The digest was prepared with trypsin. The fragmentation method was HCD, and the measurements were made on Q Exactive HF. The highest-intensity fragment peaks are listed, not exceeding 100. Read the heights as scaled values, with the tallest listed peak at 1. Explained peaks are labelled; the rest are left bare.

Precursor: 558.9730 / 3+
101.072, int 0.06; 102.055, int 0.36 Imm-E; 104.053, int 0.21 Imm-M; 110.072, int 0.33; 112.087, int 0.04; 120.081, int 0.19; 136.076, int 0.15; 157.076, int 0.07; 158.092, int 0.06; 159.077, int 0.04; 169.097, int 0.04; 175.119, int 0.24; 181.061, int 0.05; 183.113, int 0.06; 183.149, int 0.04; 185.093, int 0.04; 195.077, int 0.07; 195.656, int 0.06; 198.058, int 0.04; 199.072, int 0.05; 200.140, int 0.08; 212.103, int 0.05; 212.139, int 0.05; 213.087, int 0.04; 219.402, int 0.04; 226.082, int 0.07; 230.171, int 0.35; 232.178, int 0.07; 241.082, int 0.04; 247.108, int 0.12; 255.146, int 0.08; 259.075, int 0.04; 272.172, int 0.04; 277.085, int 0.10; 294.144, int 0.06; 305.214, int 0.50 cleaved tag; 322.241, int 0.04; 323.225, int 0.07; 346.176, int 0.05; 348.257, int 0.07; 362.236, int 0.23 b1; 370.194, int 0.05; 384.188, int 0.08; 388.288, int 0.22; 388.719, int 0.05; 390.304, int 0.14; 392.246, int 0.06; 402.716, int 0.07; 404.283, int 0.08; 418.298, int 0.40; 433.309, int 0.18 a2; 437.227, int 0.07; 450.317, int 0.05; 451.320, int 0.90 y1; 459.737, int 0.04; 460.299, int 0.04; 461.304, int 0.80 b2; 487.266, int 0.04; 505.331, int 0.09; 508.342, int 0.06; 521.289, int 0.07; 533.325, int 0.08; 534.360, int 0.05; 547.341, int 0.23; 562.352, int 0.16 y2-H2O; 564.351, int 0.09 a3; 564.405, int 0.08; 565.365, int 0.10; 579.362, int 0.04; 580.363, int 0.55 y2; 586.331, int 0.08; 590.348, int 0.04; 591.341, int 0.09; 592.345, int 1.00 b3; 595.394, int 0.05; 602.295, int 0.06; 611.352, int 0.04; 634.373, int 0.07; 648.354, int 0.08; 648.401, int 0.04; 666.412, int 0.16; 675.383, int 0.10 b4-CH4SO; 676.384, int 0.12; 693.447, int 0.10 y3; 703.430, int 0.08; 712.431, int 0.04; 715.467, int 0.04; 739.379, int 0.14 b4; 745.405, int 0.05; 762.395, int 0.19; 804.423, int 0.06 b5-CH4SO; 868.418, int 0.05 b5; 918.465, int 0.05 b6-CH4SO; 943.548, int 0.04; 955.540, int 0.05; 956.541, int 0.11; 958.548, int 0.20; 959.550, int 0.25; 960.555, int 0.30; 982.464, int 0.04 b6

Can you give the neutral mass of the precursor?
1673.897 Da, from (m/z − 1.00728) × 3.

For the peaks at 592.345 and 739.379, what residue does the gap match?
The two peaks differ by 147.034; this matches methionine (M) with oxidation, residue mass 147.035.

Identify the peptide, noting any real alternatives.
[TMTpro]-GVMM[Oxidation]ENIEK[TMTpro] - 0.99

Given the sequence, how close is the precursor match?
A theoretical m/z of 558.9732 puts the error at -0.4 ppm.

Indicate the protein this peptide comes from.
Vesicle-associated membrane protein 721 (VAMP721, Q9ZTW3), residues 143 to 151 (not unique: other genes encoding it, 14).